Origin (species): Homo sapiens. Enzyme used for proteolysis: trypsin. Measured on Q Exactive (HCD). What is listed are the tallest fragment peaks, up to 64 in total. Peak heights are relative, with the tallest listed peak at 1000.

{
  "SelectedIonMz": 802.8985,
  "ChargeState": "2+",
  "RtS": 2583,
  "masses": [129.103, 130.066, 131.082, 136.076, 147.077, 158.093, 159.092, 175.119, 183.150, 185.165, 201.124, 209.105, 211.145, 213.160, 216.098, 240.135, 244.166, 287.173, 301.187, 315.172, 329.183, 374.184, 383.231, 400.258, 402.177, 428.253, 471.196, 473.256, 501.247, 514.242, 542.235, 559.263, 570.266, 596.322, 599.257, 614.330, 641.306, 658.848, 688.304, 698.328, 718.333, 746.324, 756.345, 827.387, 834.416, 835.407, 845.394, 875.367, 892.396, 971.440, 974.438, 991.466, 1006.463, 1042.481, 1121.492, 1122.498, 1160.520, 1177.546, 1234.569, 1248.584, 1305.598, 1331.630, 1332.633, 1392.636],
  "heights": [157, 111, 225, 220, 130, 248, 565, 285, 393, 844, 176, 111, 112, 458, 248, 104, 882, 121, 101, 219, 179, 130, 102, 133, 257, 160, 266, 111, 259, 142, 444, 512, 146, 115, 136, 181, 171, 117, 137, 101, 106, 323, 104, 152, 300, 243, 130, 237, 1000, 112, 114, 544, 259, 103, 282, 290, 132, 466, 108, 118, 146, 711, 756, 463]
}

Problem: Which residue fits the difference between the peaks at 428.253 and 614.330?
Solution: The separation is 186.077, consistent with tryptophan (W) at residue mass 186.079.

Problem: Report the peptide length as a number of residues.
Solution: Its length is 15 residues.

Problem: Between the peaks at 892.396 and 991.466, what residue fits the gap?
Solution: The spacing of 99.070 matches valine (V), whose residue mass is 99.068.

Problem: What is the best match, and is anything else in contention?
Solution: VLSGAWVGFEHAGFQ
Assignment confidence: 99%

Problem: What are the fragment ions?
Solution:
| m/z | ion |
|---|---|
| 892.396 | y8 |
| 185.165 | a2 |
| 159.092 | W immonium |
| 991.466 | y9 |
| 559.263 | y5 |
| 1177.546 | y10 |
| 1392.636 | y13 |
| 213.160 | b2 |
| 542.235 | y5-NH3 |
| 471.196 | int. GFEH |
| 402.177 | int. SGAW |
| 216.098 | int. SGA |
| 875.367 | y8-NH3 |
| 614.330 | b6 |
| 329.183 | int. LSGA |
| 201.124 | int. LS |
| 428.253 | b5 |
| 1305.598 | y12 |
| 688.304 | y6 |
| 400.258 | a5 |
| 1160.520 | y10-NH3 |
| 147.077 | y1 |
| 1248.584 | y11 |
| 596.322 | b6-H2O |
| 974.438 | y9-NH3 |
| 209.105 | int. HA |

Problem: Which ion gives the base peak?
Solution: m/z 892.396 is y8: the last 8 residues (GFEHAGFQ), charge 1+.

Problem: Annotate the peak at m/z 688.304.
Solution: Assignment for m/z 688.304: y6, i.e. the last 6 residues (EHAGFQ), charge 1+.